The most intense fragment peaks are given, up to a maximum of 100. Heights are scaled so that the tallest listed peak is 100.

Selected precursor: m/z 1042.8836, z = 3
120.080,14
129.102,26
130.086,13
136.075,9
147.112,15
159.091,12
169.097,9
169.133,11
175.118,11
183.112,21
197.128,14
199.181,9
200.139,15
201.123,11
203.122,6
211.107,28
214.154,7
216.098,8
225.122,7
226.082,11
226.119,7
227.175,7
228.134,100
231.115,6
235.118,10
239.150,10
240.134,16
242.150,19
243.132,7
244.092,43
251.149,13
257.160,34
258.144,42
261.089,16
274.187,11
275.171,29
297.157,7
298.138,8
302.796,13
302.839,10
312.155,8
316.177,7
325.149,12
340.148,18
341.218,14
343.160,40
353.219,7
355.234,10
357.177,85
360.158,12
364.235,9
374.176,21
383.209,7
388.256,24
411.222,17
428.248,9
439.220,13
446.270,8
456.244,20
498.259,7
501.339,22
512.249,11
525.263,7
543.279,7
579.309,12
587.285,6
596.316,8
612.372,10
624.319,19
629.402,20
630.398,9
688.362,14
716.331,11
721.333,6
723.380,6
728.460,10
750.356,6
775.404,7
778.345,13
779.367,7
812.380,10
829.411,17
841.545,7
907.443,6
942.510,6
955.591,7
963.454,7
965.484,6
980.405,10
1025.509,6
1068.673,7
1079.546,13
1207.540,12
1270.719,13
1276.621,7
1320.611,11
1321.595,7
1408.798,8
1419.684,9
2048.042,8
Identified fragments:
y1: 147.112
y2: 275.171
y3: 388.256
y4: 501.339
y5: 629.402
y6: 728.460
y7: 841.545
y8: 955.591
y9: 1068.673
y11: 1270.719
y17: 2048.042
b2: 228.134
b3: 357.177
b4: 456.244
b5: 587.285
b6: 716.331
b7: 829.411
b8: 942.510
b9: 1079.546
y1-H2O: 129.102
y1-NH3: 130.086
y2-H2O: 257.160
y2-NH3: 258.144
y5-NH3: 612.372
b2-NH3: 211.107
b3-NH3: 340.148
b4-NH3: 439.220
b7-NH3: 812.380
b16-H2O++: 963.454
a2: 200.139
a4: 428.248
int. PV-CO: 169.133
int. PV: 197.128
int. LL-CO: 199.181
int. VM-CO: 203.122
int. QL-CO: 214.154
int. NE-CO: 216.098
int. EL-H2O: 225.122
int. NE-H2O: 226.082
int. LL: 227.175
int. VM: 231.115
int. HP: 235.118
int. QL: 242.150
int. EL: 243.132
int. NE: 244.092
int. LH: 251.149
int. ME: 261.089
int. NEV-H2O: 325.149
int. LNL: 341.218
int. NEV: 343.160
int. QLL: 355.234
int. EVM: 360.158
int. LLH: 364.235
int. MEL: 374.176
int. PVW: 383.209
int. PVWE: 512.249
int. PVWEEH: 778.345
W immonium: 159.091
Match: LNEVMELLHPVWEEHSDLNLVQLLQK
Confidence: 0.99
Elemental formula: C141H224N36O42S
Precursor error: +2.2 ppm
Bonds covered: 18 of 25
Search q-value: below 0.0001
Protein match: DUF1040 family protein (PMI2830, B4EZ70)
Order taken from the database: L1-N2, P10-H15, S16-D17

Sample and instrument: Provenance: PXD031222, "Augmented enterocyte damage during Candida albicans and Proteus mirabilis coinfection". Species in the dataset: Candida albicans and Proteus mirabilis HI4320. Conditions of this sample: strain: HI4320; medium: KBM cell culture medium; treatment: none (unconditioned medium); time: 5 h. The peptides result from digestion with trypsin. Mass spectrometer used: Q Exactive HF.